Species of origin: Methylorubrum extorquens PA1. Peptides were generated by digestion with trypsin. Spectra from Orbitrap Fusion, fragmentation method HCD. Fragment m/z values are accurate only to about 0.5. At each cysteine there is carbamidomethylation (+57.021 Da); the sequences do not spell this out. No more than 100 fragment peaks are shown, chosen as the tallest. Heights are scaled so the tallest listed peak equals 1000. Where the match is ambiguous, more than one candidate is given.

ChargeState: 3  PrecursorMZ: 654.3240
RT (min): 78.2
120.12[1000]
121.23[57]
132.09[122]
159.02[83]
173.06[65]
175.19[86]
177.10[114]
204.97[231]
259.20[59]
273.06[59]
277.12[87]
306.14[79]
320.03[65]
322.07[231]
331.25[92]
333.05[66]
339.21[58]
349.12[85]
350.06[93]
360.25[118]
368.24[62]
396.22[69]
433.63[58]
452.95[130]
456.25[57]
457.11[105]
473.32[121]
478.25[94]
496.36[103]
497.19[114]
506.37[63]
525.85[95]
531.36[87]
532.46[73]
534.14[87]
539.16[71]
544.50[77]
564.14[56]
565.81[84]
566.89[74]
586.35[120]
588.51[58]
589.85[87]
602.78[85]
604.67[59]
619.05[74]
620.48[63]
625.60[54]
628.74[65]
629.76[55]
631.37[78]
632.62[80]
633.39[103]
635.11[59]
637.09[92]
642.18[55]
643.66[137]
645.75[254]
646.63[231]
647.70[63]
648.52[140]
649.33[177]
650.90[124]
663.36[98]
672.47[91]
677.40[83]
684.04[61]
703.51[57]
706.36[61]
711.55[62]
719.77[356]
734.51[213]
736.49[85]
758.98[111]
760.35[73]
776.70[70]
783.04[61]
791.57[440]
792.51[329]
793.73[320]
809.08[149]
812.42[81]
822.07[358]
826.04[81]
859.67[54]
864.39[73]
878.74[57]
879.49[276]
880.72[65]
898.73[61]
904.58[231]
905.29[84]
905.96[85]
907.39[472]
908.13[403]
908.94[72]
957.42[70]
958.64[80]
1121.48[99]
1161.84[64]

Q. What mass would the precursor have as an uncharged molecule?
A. 1959.950 Da, which is the difference m/z − 1.00728 multiplied by 3.

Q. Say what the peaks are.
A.
  360.25 y3 +GRK
  473.32 y4 +I
  620.48 y5 +F
  677.40 y6 +G
  734.51 y7 +G
  791.57 y8 +G
  396.22 y8++
  904.58 y9 +L
  452.95 y9++
  645.75 y12++ +EEQ
  719.77 y13++ +F
  907.39 y17++
  204.97 b2 +FG
  908.13 b17++
  177.10 a2
  648.52 precursor-H2O+++
  120.12 imm. F

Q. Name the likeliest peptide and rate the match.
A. FGDGFFEEQLGGGFIGRK (99%)

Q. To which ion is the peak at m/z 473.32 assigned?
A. mz=473.32; ion=y4; description=the last 4 residues (IGRK), charge 1+

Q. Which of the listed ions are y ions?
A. y3, y4, y5, y6, y7, y8, y9, y12, y13 and y17.